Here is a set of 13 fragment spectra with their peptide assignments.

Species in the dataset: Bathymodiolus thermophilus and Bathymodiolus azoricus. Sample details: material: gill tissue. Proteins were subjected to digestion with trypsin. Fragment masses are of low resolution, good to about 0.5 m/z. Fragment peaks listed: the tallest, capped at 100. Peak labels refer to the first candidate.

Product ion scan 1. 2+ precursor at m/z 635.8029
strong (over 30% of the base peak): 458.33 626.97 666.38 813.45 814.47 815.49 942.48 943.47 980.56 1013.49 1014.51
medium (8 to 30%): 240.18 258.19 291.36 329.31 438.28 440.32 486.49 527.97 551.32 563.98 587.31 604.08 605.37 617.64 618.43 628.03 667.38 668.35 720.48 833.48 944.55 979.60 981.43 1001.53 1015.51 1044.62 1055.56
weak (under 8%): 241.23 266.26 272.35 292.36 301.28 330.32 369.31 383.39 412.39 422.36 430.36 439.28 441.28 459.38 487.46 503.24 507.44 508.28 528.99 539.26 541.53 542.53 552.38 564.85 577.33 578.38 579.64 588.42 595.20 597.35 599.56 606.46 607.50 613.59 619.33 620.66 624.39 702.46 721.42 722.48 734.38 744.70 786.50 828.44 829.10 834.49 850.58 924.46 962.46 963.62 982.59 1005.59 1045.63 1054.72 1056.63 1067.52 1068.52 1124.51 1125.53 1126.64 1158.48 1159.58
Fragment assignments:
291.36 → y3
438.28 → y4
551.32 → y5
666.38 → y6
813.45 → y7
942.48 → y8
1013.49 → y9
563.98 → y10^2+
258.19 → b3
329.31 → b4
458.33 → b5
605.37 → b6
720.48 → b7
833.48 → b8
980.56 → b9
1067.52 → b10
1124.51 → b11
924.46 → y8-H2O
240.18 → b3-H2O
440.32 → b5-H2O
587.31 → b6-H2O
702.46 → b7-H2O
962.46 → b9-H2O
301.28 → a4
430.36 → a5
577.33 → a6
626.97 → precursor-H2O^2+
439.28 → y4 13C
459.38 → b5 13C
552.38 → y5 13C
588.42 → b6-H2O 13C
606.46 → b6 13C
667.38 → y6 13C
721.42 → b7 13C
814.47 → y7 13C
834.49 → b8 13C
943.47 → y8 13C
981.43 → b9 13C
1014.51 → y9 13C
1068.52 → b10 13C
Putative IDs: {"GSIAEFDIM[+15.9949]SGK": 0.99}
Mods: oxidation on M9
Explained intensity: 69%
Backbone bonds with an ion: 10 of 11
Order taken from the database: G1-S2

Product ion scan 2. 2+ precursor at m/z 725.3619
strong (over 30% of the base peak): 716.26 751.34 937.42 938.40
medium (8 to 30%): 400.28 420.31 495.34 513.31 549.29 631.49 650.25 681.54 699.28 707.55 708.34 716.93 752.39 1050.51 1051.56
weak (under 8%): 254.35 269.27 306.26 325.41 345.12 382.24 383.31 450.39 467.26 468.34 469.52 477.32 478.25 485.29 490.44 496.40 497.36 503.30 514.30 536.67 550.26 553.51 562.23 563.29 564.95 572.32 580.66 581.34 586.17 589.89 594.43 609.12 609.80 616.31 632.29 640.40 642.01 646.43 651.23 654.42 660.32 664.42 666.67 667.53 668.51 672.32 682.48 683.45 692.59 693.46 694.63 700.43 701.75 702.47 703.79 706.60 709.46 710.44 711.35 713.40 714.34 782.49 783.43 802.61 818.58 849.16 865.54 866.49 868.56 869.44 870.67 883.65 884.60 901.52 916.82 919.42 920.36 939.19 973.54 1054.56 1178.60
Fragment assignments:
306.26 → y2
420.31 → y3
549.29 → y4
650.25 → y5
751.34 → y6
937.42 → y7
1050.51 → y8
1178.60 → y9
400.28 → b4
513.31 → b5
699.28 → b6
901.52 → b8
919.42 → y7-H2O
920.36 → y7-NH3
631.49 → y10-H2O^2+
254.35 → b3-H2O
382.24 → b4-H2O
495.34 → b5-H2O
782.49 → b7-H2O
485.29 → a5
716.26 → precursor-H2O^2+
514.30 → b5 13C
550.26 → y4 13C
651.23 → y5 13C
700.43 → b6 13C
752.39 → y6 13C
938.40 → y7 13C
1051.56 → y8 13C
Putative IDs: {"IGTQIWTTENMR": 0.99}
Mods: none
Explained intensity: 60%
Backbone bonds with an ion: 8 of 11
Order taken from the database: I1-T3, M11-R12

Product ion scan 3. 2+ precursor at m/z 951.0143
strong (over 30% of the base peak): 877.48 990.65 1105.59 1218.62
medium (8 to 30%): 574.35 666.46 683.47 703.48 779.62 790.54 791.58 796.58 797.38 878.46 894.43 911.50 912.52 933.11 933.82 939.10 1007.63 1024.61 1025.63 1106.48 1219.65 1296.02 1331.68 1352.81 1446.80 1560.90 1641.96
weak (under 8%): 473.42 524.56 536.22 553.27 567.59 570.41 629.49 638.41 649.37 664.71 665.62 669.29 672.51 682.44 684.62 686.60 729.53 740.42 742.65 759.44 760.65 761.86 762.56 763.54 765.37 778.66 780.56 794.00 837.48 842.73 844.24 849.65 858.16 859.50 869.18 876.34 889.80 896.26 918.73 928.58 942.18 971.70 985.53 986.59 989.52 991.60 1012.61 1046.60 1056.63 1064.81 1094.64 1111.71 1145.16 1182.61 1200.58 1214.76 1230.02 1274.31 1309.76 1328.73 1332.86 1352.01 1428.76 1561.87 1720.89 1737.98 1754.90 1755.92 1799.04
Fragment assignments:
473.42 → y4
574.35 → y5
703.48 → y6
790.54 → y7
877.48 → y8
990.65 → y9
1105.59 → y10
1218.62 → y11
1331.68 → y12
1446.80 → y13
1560.90 → y14
570.41 → b5
683.47 → b6
796.58 → b7
911.50 → b8
1024.61 → b9
1111.71 → b10
1641.96 → b15
1754.90 → b16
859.50 → y8-H2O
1200.58 → y11-H2O
779.62 → b7-NH3
1007.63 → b9-NH3
1094.64 → b10-NH3
1309.76 → b12-H2O
1737.98 → b16-NH3
666.46 → b6-NH3 or y12^2+
894.43 → b8-NH3 or y16^2+
684.62 → b6 13C
780.56 → b7-NH3 13C
791.58 → y7 13C
878.46 → y8 13C
912.52 → b8 13C
991.60 → y9 13C
1025.63 → b9 13C
1106.48 → y10 13C
1219.65 → y11 13C
1332.86 → y12 13C
1561.87 → y14 13C
1755.92 → b16 13C
Putative IDs: {"LNLNDLLDISSETNVLK": 0.99}
Mods: none
Explained intensity: 68%
Backbone bonds with an ion: 13 of 16
Order taken from the database: L1-L3, N14-V15

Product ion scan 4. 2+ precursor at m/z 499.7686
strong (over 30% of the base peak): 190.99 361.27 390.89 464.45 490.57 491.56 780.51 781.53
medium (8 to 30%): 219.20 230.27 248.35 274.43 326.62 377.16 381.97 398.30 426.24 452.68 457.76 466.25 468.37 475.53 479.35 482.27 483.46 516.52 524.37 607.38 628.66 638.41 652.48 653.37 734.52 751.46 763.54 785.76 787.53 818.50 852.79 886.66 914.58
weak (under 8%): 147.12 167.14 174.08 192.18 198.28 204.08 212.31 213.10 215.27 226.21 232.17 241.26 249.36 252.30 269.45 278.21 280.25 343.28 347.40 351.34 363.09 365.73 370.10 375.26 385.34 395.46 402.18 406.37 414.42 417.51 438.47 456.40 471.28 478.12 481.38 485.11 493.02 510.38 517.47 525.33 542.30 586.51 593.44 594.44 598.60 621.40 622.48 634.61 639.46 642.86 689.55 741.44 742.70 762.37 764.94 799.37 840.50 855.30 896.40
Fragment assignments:
147.12 → y1
248.35 → y2
361.27 → y3
524.37 → y4
652.48 → y5
780.51 → y6
390.89 → y6^2+
464.45 → y7^2+
219.20 → b2
347.40 → b3
638.41 → b5
751.46 → b6
230.27 → y2-H2O
343.28 → y3-H2O
763.54 → y6-NH3
621.40 → b5-NH3
734.52 → b6-NH3
490.57 → precursor-H2O^2+
525.33 → y4 13C
639.46 → b5 13C
781.53 → y6 13C
Putative IDs: {"AFQQYITK": 0.99}
Mods: none
Explained intensity: 46%
Backbone bonds with an ion: 7 of 7
Order taken from the database: none

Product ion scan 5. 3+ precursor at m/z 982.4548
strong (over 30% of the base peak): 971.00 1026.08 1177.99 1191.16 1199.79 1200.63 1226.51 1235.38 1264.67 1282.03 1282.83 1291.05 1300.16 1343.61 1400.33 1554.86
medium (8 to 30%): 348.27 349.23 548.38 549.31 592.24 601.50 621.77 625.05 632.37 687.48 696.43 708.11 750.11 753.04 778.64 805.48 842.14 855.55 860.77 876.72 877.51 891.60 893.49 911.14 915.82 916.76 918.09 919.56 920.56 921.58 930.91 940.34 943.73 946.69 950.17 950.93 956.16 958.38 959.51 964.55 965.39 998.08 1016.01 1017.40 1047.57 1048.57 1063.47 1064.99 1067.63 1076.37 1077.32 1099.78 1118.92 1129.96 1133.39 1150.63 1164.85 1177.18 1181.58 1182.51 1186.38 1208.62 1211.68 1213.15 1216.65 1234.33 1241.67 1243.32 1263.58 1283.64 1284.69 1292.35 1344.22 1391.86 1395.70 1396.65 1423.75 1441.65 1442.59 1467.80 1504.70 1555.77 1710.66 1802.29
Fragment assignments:
348.27 → y3
548.38 → y5
805.48 → y8
919.56 → y9
1047.57 → y11
1263.58 → y13
632.37 → y13^2+
696.43 → y14^2+
1504.70 → y15
753.04 → y15^2+
1026.08 → y21^2+
1076.37 → y22^2+
1177.99 → y24^2+
1235.38 → y25^2+
592.24 → b5
1441.65 → b14
1554.86 → b15
842.14 → b16^2+
950.17 → b18^2+
1199.79 → b24^2+
1243.32 → b25^2+
1400.33 → b28^2+
958.38 → y10-H2O
877.51 → b8-H2O
1067.63 → b10 or y22-H2O^2+
549.31 → y5 13C
920.56 → y9 13C
1048.57 → y11 13C
1442.59 → b14 13C
1555.77 → b15 13C
Putative IDs: {"ISYIDTTTGDDTSAIQDTAGNDAASISNK": 0.99}
Mods: none
Explained intensity: 32%
Backbone bonds with an ion: 14 of 28
Order taken from the database: I1-I4, G9-A14, D17-T18, A19-G20, D22-A24, S27-N28

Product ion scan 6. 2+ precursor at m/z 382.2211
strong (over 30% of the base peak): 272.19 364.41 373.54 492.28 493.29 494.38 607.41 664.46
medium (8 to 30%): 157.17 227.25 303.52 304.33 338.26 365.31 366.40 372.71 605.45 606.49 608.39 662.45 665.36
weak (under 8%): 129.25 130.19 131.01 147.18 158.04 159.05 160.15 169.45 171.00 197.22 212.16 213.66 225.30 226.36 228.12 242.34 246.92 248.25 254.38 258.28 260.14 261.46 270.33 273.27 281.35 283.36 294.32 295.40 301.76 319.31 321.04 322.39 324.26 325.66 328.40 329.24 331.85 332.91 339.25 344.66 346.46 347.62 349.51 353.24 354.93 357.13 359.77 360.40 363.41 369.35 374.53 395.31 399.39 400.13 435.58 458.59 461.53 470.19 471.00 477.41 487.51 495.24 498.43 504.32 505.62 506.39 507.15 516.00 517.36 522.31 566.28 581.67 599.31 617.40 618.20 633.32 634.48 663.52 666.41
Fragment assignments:
147.18 → y1
294.32 → y2
365.31 → y3
494.38 → y4
607.41 → y5
664.46 → y6
157.17 → b2
270.33 → b3
399.39 → b4
617.40 → b6
599.31 → b6-H2O
373.54 → precursor-H2O^2+
495.24 → y4 13C
608.39 → y5 13C
618.20 → b6 13C
665.36 → y6 13C
Putative IDs: {"VGIEAFK": 0.85, "TGLPFTK": 0.05}
Another sequence also explains some of the peaks.
Mods: none
Explained intensity: 37%
Backbone bonds with an ion: 6 of 6
Order taken from the database: none

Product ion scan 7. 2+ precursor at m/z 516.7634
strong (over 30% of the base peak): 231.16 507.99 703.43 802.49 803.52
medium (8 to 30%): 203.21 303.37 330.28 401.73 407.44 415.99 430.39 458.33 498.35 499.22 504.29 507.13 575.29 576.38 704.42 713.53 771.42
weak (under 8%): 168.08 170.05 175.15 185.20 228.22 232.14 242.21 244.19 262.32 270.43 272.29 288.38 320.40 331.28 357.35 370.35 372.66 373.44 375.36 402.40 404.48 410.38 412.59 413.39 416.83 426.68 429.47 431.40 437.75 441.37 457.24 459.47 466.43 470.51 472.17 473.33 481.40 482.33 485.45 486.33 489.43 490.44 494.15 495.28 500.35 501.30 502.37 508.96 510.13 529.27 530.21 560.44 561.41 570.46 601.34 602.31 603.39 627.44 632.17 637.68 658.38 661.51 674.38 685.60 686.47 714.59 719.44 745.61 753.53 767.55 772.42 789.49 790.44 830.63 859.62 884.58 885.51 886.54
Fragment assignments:
262.32 → y2
375.36 → y3
504.29 → y4
575.29 → y5
703.43 → y6
802.49 → y7
401.73 → y7^2+
231.16 → b2
330.28 → b3
458.33 → b4
529.27 → b5
658.38 → b6
771.42 → b7
886.54 → b8
753.53 → b7-H2O
203.21 → a2
507.99 → precursor-H2O^2+
459.47 → b4 13C
576.38 → y5 13C
704.42 → y6 13C
772.42 → b7 13C
803.52 → y7 13C
Putative IDs: {"TEVQAEIDK": 0.99}
Mods: none
Explained intensity: 59%
Backbone bonds with an ion: 7 of 8
Order taken from the database: T1-E2

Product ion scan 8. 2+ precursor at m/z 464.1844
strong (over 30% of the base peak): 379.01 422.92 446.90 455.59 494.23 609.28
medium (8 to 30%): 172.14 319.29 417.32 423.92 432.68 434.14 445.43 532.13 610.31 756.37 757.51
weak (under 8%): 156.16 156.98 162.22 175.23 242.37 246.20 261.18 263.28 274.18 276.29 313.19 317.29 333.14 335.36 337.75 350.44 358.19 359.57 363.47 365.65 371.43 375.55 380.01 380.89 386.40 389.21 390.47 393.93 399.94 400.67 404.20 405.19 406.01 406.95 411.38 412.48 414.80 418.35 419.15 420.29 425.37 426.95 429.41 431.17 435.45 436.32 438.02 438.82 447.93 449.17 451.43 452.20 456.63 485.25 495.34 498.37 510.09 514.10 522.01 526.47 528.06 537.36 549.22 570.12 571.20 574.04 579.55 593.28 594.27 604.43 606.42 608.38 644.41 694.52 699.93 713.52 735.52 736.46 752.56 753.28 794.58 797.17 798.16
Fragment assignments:
175.23 → y1
494.23 → y4
609.28 → y5
756.37 → y6
172.14 → b2
319.29 → b3
434.14 → b4
549.22 → b5
753.28 → b7
532.13 → b5-NH3
379.01 → y6^2+ or y3
455.59 → precursor-H2O^2+
495.34 → y4 13C
610.31 → y5 13C
757.51 → y6 13C
Putative IDs: {"GNFDDGM[+15.9949]R": 0.99}
Mods: oxidation on M7
Explained intensity: 45%
Backbone bonds with an ion: 5 of 7
Order taken from the database: G1-N2, G6-M7

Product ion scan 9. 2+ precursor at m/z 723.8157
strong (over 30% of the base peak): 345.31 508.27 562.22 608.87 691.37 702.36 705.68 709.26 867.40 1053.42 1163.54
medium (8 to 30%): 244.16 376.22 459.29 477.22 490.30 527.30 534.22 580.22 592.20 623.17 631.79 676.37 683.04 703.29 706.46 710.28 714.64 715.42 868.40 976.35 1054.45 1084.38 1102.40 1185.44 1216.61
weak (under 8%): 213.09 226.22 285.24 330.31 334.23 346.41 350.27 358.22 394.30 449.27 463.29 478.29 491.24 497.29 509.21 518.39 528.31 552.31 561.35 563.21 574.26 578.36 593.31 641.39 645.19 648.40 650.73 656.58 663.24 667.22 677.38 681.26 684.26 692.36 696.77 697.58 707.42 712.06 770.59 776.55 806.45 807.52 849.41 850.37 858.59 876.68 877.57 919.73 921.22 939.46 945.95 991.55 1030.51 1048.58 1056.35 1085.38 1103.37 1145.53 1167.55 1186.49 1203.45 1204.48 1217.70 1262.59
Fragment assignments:
244.16 → y2
345.31 → y3
508.27 → y4
623.17 → y5
867.40 → y7
1053.42 → y8
527.30 → y8^2+
1216.61 → y9
608.87 → y9^2+
394.30 → b3
580.22 → b4
939.46 → b7
1102.40 → b8
1203.45 → b9
226.22 → y2-H2O
490.30 → y4-H2O
849.41 → y7-H2O
213.09 → b2-H2O
376.22 → b3-H2O
562.22 → b4-H2O
709.26 → b5-H2O
1084.38 → b8-H2O
1185.44 → b9-H2O
552.31 → a4
714.64 → precursor-H2O^2+
509.21 → y4 13C
710.28 → b5-H2O 13C
868.40 → y7 13C
1054.45 → y8 13C
1085.38 → b8-H2O 13C
1103.37 → b8 13C
1186.49 → b9-H2O 13C
1204.48 → b9 13C
1217.70 → y9 13C
Putative IDs: {"ETYWM[+15.9949]PDYTPK": 0.99}
Mods: oxidation on M5
Explained intensity: 57%
Backbone bonds with an ion: 7 of 10
Order taken from the database: E1-T2, M5-P6, P10-K11

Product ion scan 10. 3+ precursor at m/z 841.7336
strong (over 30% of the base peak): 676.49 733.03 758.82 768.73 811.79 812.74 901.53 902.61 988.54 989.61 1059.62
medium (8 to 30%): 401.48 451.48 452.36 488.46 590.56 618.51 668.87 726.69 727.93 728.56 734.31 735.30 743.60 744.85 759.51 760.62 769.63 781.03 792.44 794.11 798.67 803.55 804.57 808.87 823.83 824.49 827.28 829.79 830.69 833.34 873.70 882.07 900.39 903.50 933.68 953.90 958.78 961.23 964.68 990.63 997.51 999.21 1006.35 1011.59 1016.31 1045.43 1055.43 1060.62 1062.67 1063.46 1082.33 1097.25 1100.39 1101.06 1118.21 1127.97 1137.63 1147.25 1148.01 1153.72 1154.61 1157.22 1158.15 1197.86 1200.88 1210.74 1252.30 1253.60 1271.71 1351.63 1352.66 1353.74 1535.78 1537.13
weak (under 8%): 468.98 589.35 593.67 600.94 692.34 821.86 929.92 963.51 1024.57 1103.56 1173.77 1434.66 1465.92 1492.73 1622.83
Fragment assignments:
618.51 → y6
901.53 → y9
451.48 → y9^2+
988.54 → y10
1059.62 → y11
1271.71 → y13
743.60 → y15^2+
882.07 → y17^2+
1024.57 → y20^2+
1082.33 → y21^2+
1351.63 → b12
676.49 → b12^2+
733.03 → b13^2+
1535.78 → b14
768.73 → b14^2+
1622.83 → b15
811.79 → b15^2+
1097.25 → b21^2+
902.61 → y9 13C
989.61 → y10 13C
1060.62 → y11 13C
1352.66 → b12 13C
Putative IDs: {"TMQDGDLNYDVVIASPDAMGVVGR": 0.99}
Mods: none
Explained intensity: 41%
Backbone bonds with an ion: 11 of 23
Order taken from the database: T1-Q3, G5-L7, N8-Y9, D10-V11, P16-A18, M19-V21, V22-R24

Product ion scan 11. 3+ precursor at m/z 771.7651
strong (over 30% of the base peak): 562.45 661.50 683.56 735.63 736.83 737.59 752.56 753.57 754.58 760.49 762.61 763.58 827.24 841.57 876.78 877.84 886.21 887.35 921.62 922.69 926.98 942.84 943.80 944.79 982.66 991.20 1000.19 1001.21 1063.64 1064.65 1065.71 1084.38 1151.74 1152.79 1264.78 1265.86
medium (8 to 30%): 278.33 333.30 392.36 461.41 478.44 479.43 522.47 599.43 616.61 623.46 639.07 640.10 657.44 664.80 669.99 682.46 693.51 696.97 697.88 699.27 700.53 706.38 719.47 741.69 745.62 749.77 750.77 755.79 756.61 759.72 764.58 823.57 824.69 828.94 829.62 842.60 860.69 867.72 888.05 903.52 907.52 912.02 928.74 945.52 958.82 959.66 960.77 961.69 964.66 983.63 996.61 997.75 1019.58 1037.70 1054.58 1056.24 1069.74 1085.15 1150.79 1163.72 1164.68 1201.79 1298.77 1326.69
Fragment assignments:
333.30 → y3
562.45 → y5
661.50 → y6
921.62 → y8
1163.72 → y10
639.07 → y11^2+
736.83 → y13^2+
886.21 → y16^2+
942.84 → y17^2+
1056.24 → y19^2+
657.44 → b6
841.57 → b8
1037.70 → b10
1150.79 → b11
1264.78 → b12
696.97 → b13^2+
827.24 → b15^2+
876.78 → b16^2+
926.98 → b17^2+
991.20 → b18^2+
1084.38 → b20^2+
752.56 → b7-H2O
823.57 → b8-H2O
867.72 → b16-H2O^2+
461.41 → y4 or y8^2+
1019.58 → b19^2+ or b10-H2O
842.60 → b8 13C
922.69 → y8 13C
1164.68 → y10 13C
1265.86 → b12 13C
Putative IDs: {"TTINLNIAPVINQFIVTQGEK": 0.99}
Mods: none
Explained intensity: 32%
Backbone bonds with an ion: 14 of 20
Order taken from the database: I3-N4, I7-A8, P9-V10, F14-I15, G19-E20

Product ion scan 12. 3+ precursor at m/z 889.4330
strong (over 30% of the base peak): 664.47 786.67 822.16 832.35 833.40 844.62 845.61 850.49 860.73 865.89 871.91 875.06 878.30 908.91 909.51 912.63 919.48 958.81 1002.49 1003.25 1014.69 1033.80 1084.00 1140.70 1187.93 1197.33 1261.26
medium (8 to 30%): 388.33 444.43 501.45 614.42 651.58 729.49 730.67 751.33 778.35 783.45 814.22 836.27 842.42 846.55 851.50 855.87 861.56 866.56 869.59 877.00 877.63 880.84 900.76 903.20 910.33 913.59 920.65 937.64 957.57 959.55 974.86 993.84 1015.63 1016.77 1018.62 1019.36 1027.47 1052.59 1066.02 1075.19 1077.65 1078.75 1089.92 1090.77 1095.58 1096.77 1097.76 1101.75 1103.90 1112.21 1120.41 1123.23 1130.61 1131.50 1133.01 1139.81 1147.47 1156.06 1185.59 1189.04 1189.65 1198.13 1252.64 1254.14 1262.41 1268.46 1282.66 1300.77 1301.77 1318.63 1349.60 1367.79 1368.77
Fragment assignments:
388.33 → y4
614.42 → y6
729.49 → y7
844.62 → y8
957.57 → y9
1014.69 → y10
1300.77 → y13
786.67 → y16^2+
822.16 → y17^2+
865.89 → y18^2+
908.91 → y19^2+
958.81 → y20^2+
1002.49 → y21^2+
1112.21 → y23^2+
444.43 → b5
664.47 → b7
751.33 → b8
850.49 → b9
937.64 → b10
1095.58 → b12
919.48 → b10-H2O
1077.65 → b12-H2O
1187.93 → b25-H2O^2+
501.45 → y5 or b6
845.61 → y8 13C
851.50 → b9 13C
920.65 → b10-H2O 13C
1015.63 → y10 13C
1301.77 → y13 13C
Putative IDs: {"AGDLSGYSVSSAGDVNGDGLDDLIIGAK": 0.99}
Mods: none
Explained intensity: 37%
Backbone bonds with an ion: 14 of 27
Order taken from the database: A1-S5, G6-Y7, G13-V15, N16-D18, I25-K28

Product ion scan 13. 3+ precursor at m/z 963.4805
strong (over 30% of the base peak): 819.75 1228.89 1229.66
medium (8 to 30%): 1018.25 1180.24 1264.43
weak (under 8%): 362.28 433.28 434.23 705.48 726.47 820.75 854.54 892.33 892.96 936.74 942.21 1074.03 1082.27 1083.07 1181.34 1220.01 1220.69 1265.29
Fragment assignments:
705.48 → y6
1018.25 → y19^2+
1082.27 → y20^2+
1180.24 → y22^2+
1228.89 → y23^2+
819.75 → y23^3+
1264.43 → y24^2+
892.33 → y25^3+
362.28 → b3
433.28 → b4
726.47 → b7
854.54 → b8
434.23 → b4 13C
Putative IDs: {"VDM[+15.9949]APPVQPTFILADDTGALDDDKVTK": 0.90}
Mods: oxidation on M3
Explained intensity: 77%
Backbone bonds with an ion: 7 of 26
Order taken from the database: V1-D2, P6-V7, P9-D21, D22-K27